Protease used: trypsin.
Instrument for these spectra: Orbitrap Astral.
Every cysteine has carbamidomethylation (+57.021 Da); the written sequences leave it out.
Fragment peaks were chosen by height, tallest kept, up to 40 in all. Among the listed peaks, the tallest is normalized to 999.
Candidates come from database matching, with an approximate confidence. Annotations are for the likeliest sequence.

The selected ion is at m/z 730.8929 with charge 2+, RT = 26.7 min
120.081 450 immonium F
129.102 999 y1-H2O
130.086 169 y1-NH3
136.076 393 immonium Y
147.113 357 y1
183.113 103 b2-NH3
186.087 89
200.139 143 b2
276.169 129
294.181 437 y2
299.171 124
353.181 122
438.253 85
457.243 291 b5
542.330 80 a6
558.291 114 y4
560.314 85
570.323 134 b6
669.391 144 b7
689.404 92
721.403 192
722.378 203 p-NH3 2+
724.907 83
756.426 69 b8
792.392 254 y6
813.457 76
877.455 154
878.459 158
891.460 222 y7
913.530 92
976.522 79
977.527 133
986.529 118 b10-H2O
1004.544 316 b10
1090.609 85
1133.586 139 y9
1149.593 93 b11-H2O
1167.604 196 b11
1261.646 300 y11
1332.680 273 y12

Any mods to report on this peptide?
Modifications to report: none.

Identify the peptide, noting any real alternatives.
#1 KAGAEIVSFTYFK [99%]
Likely interfering peptide: QGLALVAM[Oxidation]VGAGVTR [z=2] - b2 186.09 | y2 276.17 | b3 299.17 | y6 560.31 | y9 877.46 | y10 976.52